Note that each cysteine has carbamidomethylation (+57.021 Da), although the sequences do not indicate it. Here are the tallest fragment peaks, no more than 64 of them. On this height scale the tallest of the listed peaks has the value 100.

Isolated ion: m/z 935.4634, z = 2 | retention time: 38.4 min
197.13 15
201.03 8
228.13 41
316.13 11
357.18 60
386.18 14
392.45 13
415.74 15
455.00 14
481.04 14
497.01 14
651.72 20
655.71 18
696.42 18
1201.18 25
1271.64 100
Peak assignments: y11 at 1271.64; b2 +VQ at 228.13; b3 +E at 357.18
Sequence: VQELEPENSQAQQELK 0.60
Observed mass: 1868.912 Da

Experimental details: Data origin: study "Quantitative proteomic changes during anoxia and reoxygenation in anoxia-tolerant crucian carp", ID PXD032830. The protease used was trypsin. Instrument used: Q Exactive.